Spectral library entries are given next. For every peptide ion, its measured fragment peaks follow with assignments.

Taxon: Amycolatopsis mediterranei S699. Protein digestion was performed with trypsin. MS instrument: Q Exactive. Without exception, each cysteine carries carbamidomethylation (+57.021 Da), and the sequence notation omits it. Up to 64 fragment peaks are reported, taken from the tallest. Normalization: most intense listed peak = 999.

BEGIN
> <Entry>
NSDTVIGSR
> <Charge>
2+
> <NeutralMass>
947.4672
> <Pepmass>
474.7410
mz[70.029]=93
mz[70.066]=130
mz[72.081]=297 (immonium V)
mz[74.061]=225 (immonium T)
mz[84.045]=100
mz[84.081]=90
mz[86.097]=313 (immonium L/I)
mz[87.056]=402 (a1)
mz[88.040]=405 (immonium D)
mz[102.055]=56
mz[110.071]=34
mz[112.087]=31 (immonium R-NH3)
mz[115.051]=87
mz[129.066]=115
mz[129.102]=148
mz[130.086]=50
mz[147.113]=58
mz[154.086]=90
mz[157.061]=183
mz[158.092]=65 (y1-NH3)
mz[171.076]=31
mz[173.128]=130 (internal TV-CO)
mz[174.087]=422 (a2)
mz[175.119]=225 (y1)
mz[184.072]=80 (b2-H2O)
mz[185.056]=116 (b2-NH3)
mz[189.087]=31 (internal DT-CO)
mz[197.129]=83
mz[199.072]=61 (internal DT-H2O)
mz[201.124]=94 (internal TV)
mz[202.082]=393 (b2)
mz[203.066]=35 (internal SD)
mz[208.963]=69
mz[217.082]=71 (internal DT)
mz[286.103]=56 (internal SDT-H2O)
mz[288.202]=137
mz[298.140]=30
mz[299.099]=64 (b3-H2O)
mz[300.083]=59 (b3-NH3)
mz[302.146]=35 (y3-NH3)
mz[303.177]=328
mz[304.115]=67 (internal SDT)
mz[317.109]=75 (b3)
mz[319.172]=543 (y3)
mz[383.121]=68
mz[400.145]=128 (b4-H2O)
mz[401.132]=105 (b4-NH3)
mz[415.230]=88 (y4-NH3)
mz[418.154]=64 (b4)
mz[418.206]=97
mz[419.204]=63
mz[432.256]=999 (y4)
mz[443.223]=62
mz[466.237]=80
mz[499.216]=30 (b5-H2O)
mz[531.329]=390 (y5)
mz[532.284]=197
mz[631.357]=91
mz[632.372]=604 (y6)
mz[729.380]=61
mz[732.401]=49
mz[747.399]=538 (y7)
mz[834.433]=111 (y8)
mz[844.414]=288
END
Confidence: 99%

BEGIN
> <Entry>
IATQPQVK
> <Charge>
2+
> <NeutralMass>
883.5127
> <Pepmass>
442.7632
mz[69.070]=45
mz[70.066]=70 (immonium P)
mz[72.081]=108 (immonium V)
mz[74.060]=51 (immonium T)
mz[84.045]=39 (immonium Q-NH3)
mz[84.081]=24 (immonium K-NH3)
mz[86.097]=999 (immonium L/I)
mz[89.071]=75
mz[101.071]=51 (immonium Q)
mz[119.081]=51
mz[127.086]=25
mz[129.102]=55 (y1-H2O)
mz[130.086]=25 (y1-NH3)
mz[147.112]=53 (y1)
mz[155.081]=33 (internal AT-H2O)
mz[157.133]=280 (a2)
mz[172.108]=17
mz[173.092]=21 (internal AT)
mz[175.119]=28
mz[183.076]=62
mz[185.128]=200 (b2)
mz[195.076]=22
mz[196.071]=26
mz[200.102]=157
mz[208.526]=17
mz[212.102]=32 (internal TQ-H2O)
mz[226.118]=103 (internal QP)
mz[230.114]=69 (internal TQ)
mz[242.150]=17
mz[246.181]=50 (y2)
mz[268.165]=16 (b3-H2O)
mz[283.138]=26
mz[312.166]=22
mz[313.186]=16
mz[325.186]=85 (internal PQV)
mz[337.148]=18
mz[377.717]=106
mz[388.230]=17
mz[415.225]=16
mz[426.251]=29
mz[434.257]=29
mz[445.251]=108
mz[471.292]=356 (y4)
mz[472.295]=437
mz[555.297]=21
mz[556.285]=21
mz[572.277]=15
mz[573.307]=105
mz[581.340]=19
mz[582.332]=51
mz[583.326]=59
mz[600.352]=23
mz[671.346]=17
mz[686.394]=153
mz[700.398]=65 (y6)
mz[701.400]=209
mz[711.385]=15
mz[732.389]=19
mz[754.429]=50
mz[755.420]=15
mz[771.429]=29 (y7)
mz[772.437]=174
mz[786.371]=16
mz[797.420]=15
END
Confidence: 99%